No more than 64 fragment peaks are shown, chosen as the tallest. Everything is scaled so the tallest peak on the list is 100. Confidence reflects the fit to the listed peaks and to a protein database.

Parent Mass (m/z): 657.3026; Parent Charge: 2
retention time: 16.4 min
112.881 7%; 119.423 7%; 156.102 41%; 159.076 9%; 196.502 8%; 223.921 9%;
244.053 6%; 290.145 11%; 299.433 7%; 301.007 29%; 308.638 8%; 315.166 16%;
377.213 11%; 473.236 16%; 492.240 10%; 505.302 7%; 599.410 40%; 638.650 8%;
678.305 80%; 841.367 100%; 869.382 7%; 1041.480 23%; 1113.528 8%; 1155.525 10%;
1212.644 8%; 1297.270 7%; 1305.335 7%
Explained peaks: y3 377.213 | y4 492.240 | y6 678.305 | y7 841.367 | y8 1041.480 | y9 1155.525 | b2 159.076 | b4 473.236 | internal NK(+72.02) 315.166
Rank 1: ASNK(+72.02)YGEDTTR
Posterior probability: 90%
Monoisotopic mass: 1312.5895 Da | Error: +0.9 ppm | Bonds covered: 6 of 10 | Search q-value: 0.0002 | Observed mass: 1312.591 Da | Order taken from the database: A1-S2, G6-E7, T9-R11

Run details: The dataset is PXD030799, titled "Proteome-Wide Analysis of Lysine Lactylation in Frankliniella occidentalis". Taxonomy: Frankliniella sp. BIOUG14947-G11. Conditions of this sample: material: whole insect; extract: anti-lactyllysine immunoaffinity enrichment. Digested with trypsin. Which instrument and fragmentation? Q Exactive HF and HCD.